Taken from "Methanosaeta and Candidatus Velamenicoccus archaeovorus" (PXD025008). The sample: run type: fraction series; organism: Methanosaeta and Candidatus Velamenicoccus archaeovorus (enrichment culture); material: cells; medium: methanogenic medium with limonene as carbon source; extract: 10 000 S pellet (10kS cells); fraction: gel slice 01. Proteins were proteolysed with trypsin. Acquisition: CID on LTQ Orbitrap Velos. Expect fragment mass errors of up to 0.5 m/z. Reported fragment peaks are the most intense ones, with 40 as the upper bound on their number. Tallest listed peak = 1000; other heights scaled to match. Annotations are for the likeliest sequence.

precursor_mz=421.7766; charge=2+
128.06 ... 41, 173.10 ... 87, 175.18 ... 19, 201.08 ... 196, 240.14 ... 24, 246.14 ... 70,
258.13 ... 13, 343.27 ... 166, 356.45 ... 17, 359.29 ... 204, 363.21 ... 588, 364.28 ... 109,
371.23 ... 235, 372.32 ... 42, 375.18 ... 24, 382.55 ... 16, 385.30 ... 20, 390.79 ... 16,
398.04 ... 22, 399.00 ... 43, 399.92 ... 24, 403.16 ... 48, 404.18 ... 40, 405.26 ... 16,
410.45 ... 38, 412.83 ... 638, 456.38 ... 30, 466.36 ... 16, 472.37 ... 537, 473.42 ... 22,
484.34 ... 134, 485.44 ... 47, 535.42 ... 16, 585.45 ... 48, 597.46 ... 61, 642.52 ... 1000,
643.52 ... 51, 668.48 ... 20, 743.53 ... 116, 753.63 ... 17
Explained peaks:
| m/z | ion |
|---|---|
| 173.10 | a2 |
| 175.18 | y1 |
| 201.08 | b2 |
| 240.14 | b3-H2O |
| 246.14 | y2 |
| 343.27 | a4 |
| 359.29 | y3 |
| 371.23 | b4 |
| 412.83 | p-H2O++ |
| 456.38 | a5 |
| 466.36 | b5-H2O |
| 472.37 | y4 |
| 473.42 | y4 M+1 |
| 484.34 | b5 |
| 485.44 | b5 M+1 |
| 585.45 | y5 |
| 597.46 | b6 |
| 642.52 | y6 |
| 643.52 | y6 M+1 |
| 668.48 | b7 |
| 743.53 | y7 |
Hits:
#1 VTGILIAR (very high)
Modifications: none
Chemical formula: C38H71N11O10
Theoretical neutral mass: 841.5385 Da
Error: +0.1 ppm
Share of listed intensity explained: 76%
Precursor neutral mass: 841.539 Da